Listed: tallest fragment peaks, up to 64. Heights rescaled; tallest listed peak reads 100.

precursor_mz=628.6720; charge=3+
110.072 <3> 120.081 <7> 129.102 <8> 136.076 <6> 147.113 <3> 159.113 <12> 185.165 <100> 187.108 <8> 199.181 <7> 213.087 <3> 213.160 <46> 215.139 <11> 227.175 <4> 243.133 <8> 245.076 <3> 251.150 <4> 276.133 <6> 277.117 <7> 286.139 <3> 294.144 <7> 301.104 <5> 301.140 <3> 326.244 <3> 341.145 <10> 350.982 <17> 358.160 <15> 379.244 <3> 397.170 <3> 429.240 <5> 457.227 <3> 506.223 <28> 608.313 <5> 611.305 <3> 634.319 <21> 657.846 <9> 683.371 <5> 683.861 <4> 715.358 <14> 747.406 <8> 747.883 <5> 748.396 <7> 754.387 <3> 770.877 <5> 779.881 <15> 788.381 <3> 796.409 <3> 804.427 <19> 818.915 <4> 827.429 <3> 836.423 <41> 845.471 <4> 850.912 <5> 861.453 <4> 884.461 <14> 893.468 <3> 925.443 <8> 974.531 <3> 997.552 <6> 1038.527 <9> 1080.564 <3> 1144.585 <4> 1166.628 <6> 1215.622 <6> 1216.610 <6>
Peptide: VILEDVAM[+15.9949]LHIKPDQF [very high]
Modified residues: oxidation on M8 | Formula: C86H138N20O25S | Protein match: Bifunctional glutamate/proline--tRNA ligase (EPRS1, P07814) | Residues: 251-266 | Neutral mass: 1882.994 Da
Annotation: 294.144 = y2; 506.223 = y4; 634.319 = y5; 747.406 = y6; 884.461 = y7; 997.552 = y8; 1144.585 = y9; 1215.622 = y10; 608.313 = y10++; 657.846 = y11++; 715.358 = y12++; 779.881 = y13++; 836.423 = y14++; 213.160 = b2; 326.244 = b3; 276.133 = y2-H2O; 277.117 = y2-NH3; 747.883 = y13-CH4SO++; 770.877 = y13-H2O++; 804.427 = y14-CH4SO++; 185.165 = a2; 199.181 = internal IL-CO; 213.087 = internal PD; 215.139 = internal LE-CO; 227.175 = internal IL; 243.133 = internal LE; 245.076 = internal ED; 251.150 = internal LH; 286.139 = internal DVA; 341.145 = internal PDQ; 358.160 = internal LED; 379.244 = internal HIK; 457.227 = internal LEDV; 110.072 = Imm-H; 120.081 = Imm-F

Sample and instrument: The biological source of the sample is Homo sapiens. Peptides were fragmented with HCD.